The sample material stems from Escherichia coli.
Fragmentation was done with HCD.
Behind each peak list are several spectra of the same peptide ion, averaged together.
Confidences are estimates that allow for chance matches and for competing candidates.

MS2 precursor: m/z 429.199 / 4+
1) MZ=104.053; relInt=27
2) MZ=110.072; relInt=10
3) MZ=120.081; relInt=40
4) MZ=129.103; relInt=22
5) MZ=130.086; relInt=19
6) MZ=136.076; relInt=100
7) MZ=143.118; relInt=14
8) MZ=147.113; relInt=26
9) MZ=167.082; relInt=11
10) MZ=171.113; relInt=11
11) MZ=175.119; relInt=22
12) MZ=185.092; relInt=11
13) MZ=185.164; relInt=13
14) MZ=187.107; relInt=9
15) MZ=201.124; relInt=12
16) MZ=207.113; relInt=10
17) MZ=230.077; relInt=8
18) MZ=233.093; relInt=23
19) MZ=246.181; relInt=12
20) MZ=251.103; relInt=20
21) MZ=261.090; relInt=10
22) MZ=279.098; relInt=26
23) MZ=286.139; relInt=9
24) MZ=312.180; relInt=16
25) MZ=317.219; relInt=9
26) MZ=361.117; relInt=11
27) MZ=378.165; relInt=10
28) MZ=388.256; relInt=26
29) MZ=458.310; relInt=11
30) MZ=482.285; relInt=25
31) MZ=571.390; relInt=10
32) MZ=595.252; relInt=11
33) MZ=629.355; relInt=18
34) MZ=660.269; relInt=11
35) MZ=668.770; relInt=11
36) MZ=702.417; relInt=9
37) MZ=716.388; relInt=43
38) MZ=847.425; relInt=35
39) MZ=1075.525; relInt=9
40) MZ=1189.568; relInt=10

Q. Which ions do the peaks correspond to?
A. 104.053 -> M immonium; 110.072 -> H immonium; 120.081 -> F immonium; 136.076 -> Y immonium; 143.118 -> internal-GI-CO; 171.113 -> internal-GI; 175.119 -> y1; 230.077 -> internal-ND; 251.103 -> a2; 261.090 -> b2-H2O; 279.098 -> b2; 312.180 -> y2; 378.165 -> b3; 482.285 -> y4; 629.355 -> y5; 716.388 -> y6; 847.425 -> y7; 1075.525 -> y9; 1189.568 -> y10

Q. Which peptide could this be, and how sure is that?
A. YDVM(ox)NDLMSFGIHR (0.90) / YDVMNDLM(ox)SFGIHR (0.05)
These differ only in where the modification sits.

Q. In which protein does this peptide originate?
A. Ubiquinone/menaquinone biosynthesis C-methyltransferase UbiE (ubiE, P0A887), residues 36 to 49.

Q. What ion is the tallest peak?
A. The m/z 136.076 peak is Y immonium, meaning the immonium ion of tyrosine.

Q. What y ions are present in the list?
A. y1, y2, y4, y5, y6, y7, y9 and y10.